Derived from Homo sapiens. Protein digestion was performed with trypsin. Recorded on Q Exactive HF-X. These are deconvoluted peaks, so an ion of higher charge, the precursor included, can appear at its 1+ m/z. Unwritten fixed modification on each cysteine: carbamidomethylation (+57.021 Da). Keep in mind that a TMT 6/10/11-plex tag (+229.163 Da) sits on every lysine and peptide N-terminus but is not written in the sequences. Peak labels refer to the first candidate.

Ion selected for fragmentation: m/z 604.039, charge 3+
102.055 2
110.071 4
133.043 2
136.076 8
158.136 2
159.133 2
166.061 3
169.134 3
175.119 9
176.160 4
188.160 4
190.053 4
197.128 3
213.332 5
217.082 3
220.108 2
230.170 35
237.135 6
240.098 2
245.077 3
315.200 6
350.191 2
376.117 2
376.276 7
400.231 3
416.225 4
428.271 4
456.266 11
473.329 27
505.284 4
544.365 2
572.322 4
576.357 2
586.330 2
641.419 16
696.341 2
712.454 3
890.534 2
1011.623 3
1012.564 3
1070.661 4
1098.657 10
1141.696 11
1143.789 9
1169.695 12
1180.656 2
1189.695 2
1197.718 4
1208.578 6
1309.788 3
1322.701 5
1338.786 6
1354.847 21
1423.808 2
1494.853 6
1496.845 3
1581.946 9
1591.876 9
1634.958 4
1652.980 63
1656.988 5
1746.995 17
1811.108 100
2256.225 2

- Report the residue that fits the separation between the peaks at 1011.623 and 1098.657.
  The gap equals 87.034 and corresponds to serine (S), which has a residue mass of 87.032.

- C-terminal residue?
  Lysine, i.e. K.

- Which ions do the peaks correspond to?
  102.055: Imm-E; 230.170: cleaved tag; 376.276: y1; 428.271: a2; 456.266: b2; 473.329: y2; 544.365: y3; 641.419: y4; 712.454: y5; 1011.623: b5; 1070.661: a6; 1098.657: b6; 1141.696: a7; 1169.695: b7; 1354.847: y9

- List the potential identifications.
  PEPTKSAPAPK
Reliability: 99%

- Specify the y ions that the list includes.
  y1, y2, y3, y4, y5 and y9.

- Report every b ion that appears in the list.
  b2, b5, b6 and b7.